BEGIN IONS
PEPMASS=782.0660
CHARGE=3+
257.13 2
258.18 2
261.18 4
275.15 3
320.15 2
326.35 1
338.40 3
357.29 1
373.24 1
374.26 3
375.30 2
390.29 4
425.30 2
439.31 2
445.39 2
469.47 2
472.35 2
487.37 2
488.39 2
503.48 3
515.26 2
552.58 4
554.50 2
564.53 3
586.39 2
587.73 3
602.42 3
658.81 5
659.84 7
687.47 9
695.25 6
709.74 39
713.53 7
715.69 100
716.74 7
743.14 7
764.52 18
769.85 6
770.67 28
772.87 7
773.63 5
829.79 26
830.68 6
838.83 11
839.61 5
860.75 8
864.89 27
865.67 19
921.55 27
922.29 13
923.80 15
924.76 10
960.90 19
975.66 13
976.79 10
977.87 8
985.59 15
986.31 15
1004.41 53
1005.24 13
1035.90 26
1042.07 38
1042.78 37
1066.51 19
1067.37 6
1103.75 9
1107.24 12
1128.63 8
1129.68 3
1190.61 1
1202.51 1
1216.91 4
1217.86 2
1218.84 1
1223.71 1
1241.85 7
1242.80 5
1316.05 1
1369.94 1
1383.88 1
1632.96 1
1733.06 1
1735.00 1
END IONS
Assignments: 275.15 is y2; 390.29 is y3; 503.48 is y4; 713.53 is y6; 975.66 is y8; 1103.75 is y9; 552.58 is y9^2; 1216.91 is y10; 829.79 is y14^2; 960.90 is y16^2; 1004.41 is y17^2; 715.69 is y18^3; 687.47 is b6; 515.26 is b9^2; 743.14 is b13^2; 864.89 is b15^2; 921.55 is b16^2; 1035.90 is b18^2; 258.18 is y2-NH3; 709.74 is y18-H2O^3 or y18-NH3^3; 976.79 is y8+i; 1217.86 is y10+i
Rank 1: AEHSFDVNEVIKDFPILDQK
Posterior probability: 0.99
Modifications: none
Chemical formula: C106H162N26O34
Calculated monoisotopic mass: 2343.1747 Da
Mass error: +0.6 ppm
Cleavages seen: 14 of 19
From protein: Probable cysteine desulfurase (csd, P63518)
Protein's organism: Staphylococcus aureus
Residues whose order the peaks leave open: A1-E2, F5-D6, V7-E9, Q19-K20

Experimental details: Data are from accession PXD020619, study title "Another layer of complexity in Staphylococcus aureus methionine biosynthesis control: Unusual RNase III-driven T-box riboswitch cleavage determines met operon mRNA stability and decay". Sample origin: Staphylococcus aureus subsp. aureus str. Newman. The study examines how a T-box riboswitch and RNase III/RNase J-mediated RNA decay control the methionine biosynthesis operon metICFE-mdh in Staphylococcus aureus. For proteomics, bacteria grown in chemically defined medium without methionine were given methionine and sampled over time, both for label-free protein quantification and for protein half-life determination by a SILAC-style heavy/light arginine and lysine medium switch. Sample details: strain: Newman; material: cells; medium: chemically defined medium without methionine; treatment: methionine addition after methionine deprivation; dose: 10 mM methionine. Enzyme used for proteolysis: trypsin. The fragment scans are low resolution (about ±0.5 m/z).